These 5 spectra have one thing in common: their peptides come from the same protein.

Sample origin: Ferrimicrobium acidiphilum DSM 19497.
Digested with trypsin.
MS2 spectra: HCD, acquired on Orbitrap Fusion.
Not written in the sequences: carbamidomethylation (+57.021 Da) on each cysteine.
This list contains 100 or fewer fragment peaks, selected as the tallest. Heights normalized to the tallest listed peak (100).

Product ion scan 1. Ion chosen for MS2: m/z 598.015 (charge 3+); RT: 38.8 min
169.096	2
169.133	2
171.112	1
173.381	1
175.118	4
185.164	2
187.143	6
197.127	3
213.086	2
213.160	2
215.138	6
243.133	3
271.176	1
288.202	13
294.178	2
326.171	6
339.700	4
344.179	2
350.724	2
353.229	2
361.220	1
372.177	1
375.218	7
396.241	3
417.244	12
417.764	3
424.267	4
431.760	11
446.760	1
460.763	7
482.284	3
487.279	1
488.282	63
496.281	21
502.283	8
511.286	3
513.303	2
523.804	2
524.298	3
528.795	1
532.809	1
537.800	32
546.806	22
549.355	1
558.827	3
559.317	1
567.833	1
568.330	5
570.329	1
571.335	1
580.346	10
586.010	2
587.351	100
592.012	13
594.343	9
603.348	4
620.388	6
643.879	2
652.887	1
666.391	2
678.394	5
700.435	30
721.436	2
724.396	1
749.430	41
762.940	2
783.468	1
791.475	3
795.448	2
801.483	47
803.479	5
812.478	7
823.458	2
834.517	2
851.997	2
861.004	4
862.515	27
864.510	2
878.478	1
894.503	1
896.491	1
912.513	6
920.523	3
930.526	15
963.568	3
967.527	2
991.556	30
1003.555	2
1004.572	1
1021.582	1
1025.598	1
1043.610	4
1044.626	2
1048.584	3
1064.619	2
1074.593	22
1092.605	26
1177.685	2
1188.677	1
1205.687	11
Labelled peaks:
y1	175.118
y2	288.202
y3	417.244
y4	488.282
y5	587.351
y5++	294.178
y6	700.435
y6++	350.724
y7	801.483
y8	930.526
y9	1043.610
y13++	762.940
y14++	812.478
y15++	861.004
b2	169.096
b4	424.267
b6	620.388
b7	749.430
b7++	375.218
b8	862.515
b8++	431.760
b9	991.556
b9++	496.281
b10	1092.605
b10++	546.806
b11	1205.687
b11++	603.348
b12++	652.887
y2-NH3	271.176
y5-NH3	570.329
y7-H2O	783.468
y8-H2O	912.513
y9-H2O	1025.598
y9-H2O++	513.303
y15-H2O++	851.997
b9-H2O++	487.279
b10-H2O	1074.593
b10-H2O++	537.800
b11-H2O++	594.343
b12-H2O++	643.879
a7	721.436
a8	834.517
a9	963.568
parent-H2O+++	592.012
int(PV-CO)	169.133
int(VA)	171.112
int(LV-CO)	185.164
int(TL-CO)	187.143
int(PV)	197.127
int(LV)	213.160
int(TL)	215.138
int(EL)	243.133
int(PVE)	326.171
int(LET)	344.179
int(PVR)	353.229
int(ELE)	372.177
int(PVRPV)	549.355
int(PVRPVE)	678.394
Proposed sequence: APVRPVELETLVAELR
Estimated confidence: 99%
Lower-ranked matches: -

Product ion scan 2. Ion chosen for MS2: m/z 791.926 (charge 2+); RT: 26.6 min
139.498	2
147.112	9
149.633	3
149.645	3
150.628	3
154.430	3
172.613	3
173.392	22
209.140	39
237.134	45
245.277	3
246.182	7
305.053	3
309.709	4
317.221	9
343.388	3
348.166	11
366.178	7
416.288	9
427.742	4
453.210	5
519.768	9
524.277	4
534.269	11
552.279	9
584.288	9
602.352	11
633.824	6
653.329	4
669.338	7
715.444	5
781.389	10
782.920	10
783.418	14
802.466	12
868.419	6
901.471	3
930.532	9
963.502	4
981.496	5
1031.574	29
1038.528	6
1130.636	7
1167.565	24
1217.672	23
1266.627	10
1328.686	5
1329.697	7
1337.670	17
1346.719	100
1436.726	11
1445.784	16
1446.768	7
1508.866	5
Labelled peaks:
y1	147.112
y2	246.182
y3	317.221
y4	416.288
y6	602.352
y7	715.444
y8	802.466
y9	930.532
y10	1031.574
y11	1130.636
y12	1217.672
y13	1346.719
y14	1445.784
b2	237.134
b3	366.178
b4	453.210
b5	552.279
b6	653.329
b7	781.389
b8	868.419
b9	981.496
b10	1038.528
b10++	519.768
b11	1167.565
b11++	584.288
b12	1266.627
b12++	633.824
b13	1337.670
b13++	669.338
b14	1436.726
y13-H2O	1328.686
y13-NH3	1329.697
b3-H2O	348.166
b5-H2O	534.269
b9-H2O	963.502
a2	209.140
parent-H2O++	782.920
parent-NH3++	783.418
Proposed sequence: HVESVTQSLGEVAVK
Estimated confidence: 99%
Lower-ranked matches: -

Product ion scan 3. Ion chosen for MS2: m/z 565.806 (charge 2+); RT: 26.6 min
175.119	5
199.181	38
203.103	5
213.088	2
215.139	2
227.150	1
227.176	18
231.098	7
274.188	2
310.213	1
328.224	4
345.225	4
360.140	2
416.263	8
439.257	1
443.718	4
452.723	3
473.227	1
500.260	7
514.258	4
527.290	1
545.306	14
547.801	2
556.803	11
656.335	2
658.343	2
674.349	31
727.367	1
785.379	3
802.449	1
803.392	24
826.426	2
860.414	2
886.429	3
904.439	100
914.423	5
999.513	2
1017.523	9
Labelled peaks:
y1	175.119
y2	274.188
y3	345.225
y4	416.263
y5	545.306
y6	674.349
y7	803.392
y8	904.439
y8++	452.723
y9	1017.523
b2	227.176
b3	328.224
y5-H2O	527.290
y6-H2O	656.335
y7-H2O	785.379
y8-H2O	886.429
y8-H2O++	443.718
y9-H2O	999.513
y9-H2O++	500.260
b3-H2O	310.213
b4-H2O	439.257
a2	199.181
parent-H2O++	556.803
int(TE-CO)	203.103
int(TE-H2O)	213.088
int(LT)	215.139
int(TE)	231.098
int(TEE)	360.140
int(LTEE)	473.227
Proposed sequence: LLTEEEAAVR
Estimated confidence: 99%
Lower-ranked matches: -

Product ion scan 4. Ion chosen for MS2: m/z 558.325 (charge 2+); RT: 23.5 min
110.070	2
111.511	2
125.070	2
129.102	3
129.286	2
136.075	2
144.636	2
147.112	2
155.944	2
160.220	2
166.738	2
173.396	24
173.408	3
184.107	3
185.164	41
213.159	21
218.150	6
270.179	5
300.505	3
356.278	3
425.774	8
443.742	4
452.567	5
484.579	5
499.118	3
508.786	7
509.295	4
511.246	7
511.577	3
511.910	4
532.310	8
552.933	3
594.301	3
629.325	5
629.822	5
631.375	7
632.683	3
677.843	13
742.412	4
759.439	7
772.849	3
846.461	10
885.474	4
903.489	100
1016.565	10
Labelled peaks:
y1	147.112
y2	218.150
y5	532.310
y6	631.375
y7	759.439
y8	846.461
y9	903.489
y10	1016.565
y10++	508.786
b2	213.159
b3	270.179
y1-H2O	129.102
y7-NH3	742.412
y9-H2O	885.474
y9-NH3++	443.742
a2	185.164
Proposed sequence: VLGSQVNSLAK
Estimated confidence: 99%
Lower-ranked matches: -

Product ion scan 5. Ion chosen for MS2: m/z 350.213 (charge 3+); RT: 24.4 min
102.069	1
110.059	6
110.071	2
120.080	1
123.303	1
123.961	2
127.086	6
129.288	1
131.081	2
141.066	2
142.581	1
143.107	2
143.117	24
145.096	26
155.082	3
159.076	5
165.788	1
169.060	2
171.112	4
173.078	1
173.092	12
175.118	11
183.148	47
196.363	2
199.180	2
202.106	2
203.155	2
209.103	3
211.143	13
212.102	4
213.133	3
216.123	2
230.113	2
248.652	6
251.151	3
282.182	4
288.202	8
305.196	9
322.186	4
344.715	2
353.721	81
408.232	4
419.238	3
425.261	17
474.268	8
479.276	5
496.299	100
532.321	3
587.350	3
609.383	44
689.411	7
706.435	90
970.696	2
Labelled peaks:
y1	175.118
y2	288.202
y3	425.261
y3++	213.133
y4	496.299
y4++	248.652
y5	609.383
y5++	305.196
y6	706.435
y6++	353.721
b2	173.092
b3	230.113
y3-NH3	408.232
y4-NH3	479.276
y6-NH3	689.411
b2-H2O	155.082
b3-H2O	212.102
a2	145.096
int(TG-CO)	131.081
int(TG-H2O)	141.066
int(GL-CO)	143.117
int(TG)	159.076
int(GL)	171.112
int(LP-CO)	183.148
int(AH)	209.103
int(LP)	211.143
int(HI)	251.151
int(PIA)	282.182
int(IAH)	322.186
int(PIAH)	419.238
int(PIAHI)	532.321
immonium H	110.071
Proposed sequence: ATGLPIAHIR
Estimated confidence: 99%
Lower-ranked matches: -

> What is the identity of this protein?
Chromosome partition protein Smc (smc1, A0A0D8FW87).

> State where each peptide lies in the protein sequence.
HVESVTQSLGEVAVK (180-194), APVRPVELETLVAELR (363-378), VLGSQVNSLAK (474-484), LLTEEEAAVR (865-874), ATGLPIAHIR (875-884).

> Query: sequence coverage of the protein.
Coverage: 62 of 1128 residues, 5%.